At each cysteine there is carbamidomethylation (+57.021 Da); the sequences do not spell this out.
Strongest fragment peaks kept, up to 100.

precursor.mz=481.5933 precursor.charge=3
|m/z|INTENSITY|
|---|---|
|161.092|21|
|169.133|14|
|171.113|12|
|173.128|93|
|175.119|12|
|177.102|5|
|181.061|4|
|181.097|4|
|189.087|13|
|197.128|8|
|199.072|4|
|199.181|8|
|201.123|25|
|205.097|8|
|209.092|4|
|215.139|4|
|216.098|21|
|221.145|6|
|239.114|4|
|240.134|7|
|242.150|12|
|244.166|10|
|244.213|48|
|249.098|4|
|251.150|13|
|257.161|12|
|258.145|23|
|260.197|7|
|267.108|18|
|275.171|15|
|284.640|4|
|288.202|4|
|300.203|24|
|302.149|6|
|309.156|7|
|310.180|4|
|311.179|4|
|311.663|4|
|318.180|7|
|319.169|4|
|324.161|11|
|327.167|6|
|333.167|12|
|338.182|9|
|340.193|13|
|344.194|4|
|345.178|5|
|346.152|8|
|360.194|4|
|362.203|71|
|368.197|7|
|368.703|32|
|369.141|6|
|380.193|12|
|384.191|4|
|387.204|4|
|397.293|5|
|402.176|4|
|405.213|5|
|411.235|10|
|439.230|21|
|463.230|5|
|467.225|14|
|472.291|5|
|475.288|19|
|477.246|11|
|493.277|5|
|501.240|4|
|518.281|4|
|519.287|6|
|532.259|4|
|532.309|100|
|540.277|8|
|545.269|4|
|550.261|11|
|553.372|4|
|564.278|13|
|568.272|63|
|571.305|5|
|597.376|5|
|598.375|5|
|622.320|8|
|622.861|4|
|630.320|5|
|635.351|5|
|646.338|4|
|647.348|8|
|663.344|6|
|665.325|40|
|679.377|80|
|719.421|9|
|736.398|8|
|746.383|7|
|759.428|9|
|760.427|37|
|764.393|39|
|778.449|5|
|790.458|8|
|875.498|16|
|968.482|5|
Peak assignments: [(532.309, "y5"), (173.128, "int. SL-CO"), (679.377, "y6"), (362.203, "y3"), (568.272, "b5"), (665.325, "b6"), (764.393, "b7"), (201.123, "int. SL"), (258.145, "y2-NH3"), (216.098, "int. SQ"), (161.092, "a2"), (439.230, "b4"), (475.288, "y4"), (267.108, "int. HE"), (875.498, "y8"), (275.171, "y2"), (467.225, "int. SLHE"), (169.133, "int. PV-CO"), (251.150, "int. LH"), (340.193, "y6^2"), (189.087, "b2"), (171.113, "int. GI"), (257.161, "y2-H2O"), (380.193, "int. LHE"), (333.167, "b6^2"), (324.161, "b6-H2O^2"), (550.261, "b5-H2O"), (477.246, "int. LHEP"), (411.235, "a4"), (338.182, "int. SLH"), (540.277, "a5"), (197.128, "int. PV"), (205.097, "int. FG"), (736.398, "a7"), (318.180, "int. FGI"), (746.383, "b7-H2O"), (405.213, "int. FGIS"), (571.305, "y10^2"), (345.178, "y3-NH3"), (177.102, "int. FG-CO"), (968.482, "b9"), (463.230, "int. HEPV"), (778.449, "y7"), (249.098, "int. HE-H2O"), (239.114, "int. HE-CO"), (344.194, "y3-H2O"), (284.640, "b5^2")]
Match: TSLHEPVFGISQK (very high)
Elemental formula: C65H103N17O20 | Intensity explained: 69% | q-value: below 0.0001 | Residues the ladder does not order: T1-S2, Q12-K13

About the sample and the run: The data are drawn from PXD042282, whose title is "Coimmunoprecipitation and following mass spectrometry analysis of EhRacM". Taxonomy: Entamoeba histolytica HM-1:IMSS. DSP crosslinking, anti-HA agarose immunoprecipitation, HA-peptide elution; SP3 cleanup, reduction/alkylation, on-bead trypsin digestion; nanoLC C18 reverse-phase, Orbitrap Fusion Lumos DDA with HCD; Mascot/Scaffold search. Sample conditions: strain: HM-1:IMSS; material: trophozoites; genotype: empty vector (pEhEx-HA mock); treatment: DSP crosslinking; medium: BIS medium; extract: anti-HA co-immunoprecipitation eluate. Digested with trypsin. For these measurements the instrument was Orbitrap Fusion Lumos.